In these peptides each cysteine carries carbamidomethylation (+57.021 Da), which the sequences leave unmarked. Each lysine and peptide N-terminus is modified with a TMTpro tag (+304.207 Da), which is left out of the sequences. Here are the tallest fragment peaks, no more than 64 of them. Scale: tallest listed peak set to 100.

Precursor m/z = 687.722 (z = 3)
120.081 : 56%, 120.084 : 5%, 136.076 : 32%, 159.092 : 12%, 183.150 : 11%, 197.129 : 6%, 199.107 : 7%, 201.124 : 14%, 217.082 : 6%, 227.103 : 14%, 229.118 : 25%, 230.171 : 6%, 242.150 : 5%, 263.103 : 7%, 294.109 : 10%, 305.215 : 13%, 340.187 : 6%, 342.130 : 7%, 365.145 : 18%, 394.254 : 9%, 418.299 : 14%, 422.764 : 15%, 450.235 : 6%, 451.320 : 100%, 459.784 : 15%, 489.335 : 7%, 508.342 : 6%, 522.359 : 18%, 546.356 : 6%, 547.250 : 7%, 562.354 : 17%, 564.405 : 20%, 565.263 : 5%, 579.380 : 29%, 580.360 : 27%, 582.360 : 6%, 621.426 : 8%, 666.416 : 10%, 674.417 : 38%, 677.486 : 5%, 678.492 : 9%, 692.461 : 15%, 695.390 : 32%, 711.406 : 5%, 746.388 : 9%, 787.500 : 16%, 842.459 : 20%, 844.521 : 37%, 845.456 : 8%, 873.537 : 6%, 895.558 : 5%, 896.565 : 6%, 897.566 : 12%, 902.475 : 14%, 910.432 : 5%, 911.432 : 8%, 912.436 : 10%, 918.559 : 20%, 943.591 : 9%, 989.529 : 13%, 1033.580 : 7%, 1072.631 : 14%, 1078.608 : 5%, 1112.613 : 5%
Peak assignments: 120.081 is Imm-F, 201.124 is VE-CO internal, 229.118 is VE internal, 242.150 is QL internal, 263.103 is FD internal, 305.215 is tag ion, 418.299 is b1+, 451.320 is y1+, 489.335 is b2+, 546.356 is b3+, 562.354 is y2-H2O+, 580.360 is y2+, 674.417 is b4+, 695.390 is y3+, 787.500 is b5+, 842.459 is y4+, 844.521 is b6+, 943.591 is b7+, 989.529 is y5+, 1072.631 is b8+
Rank 1: LAGQLGVEFFDEK 99%
Modifications: only the fixed ones
Monoisotopic mass: 2060.1439 Da
Explained intensity: 51%
Bond coverage: 12 of 12

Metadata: The sample is from Mus musculus. Experimental condition: extract: streptavidin-enriched biotinylated proteins; fraction: fraction 6. The digest was prepared with trypsin. How were the ions fragmented? By HCD.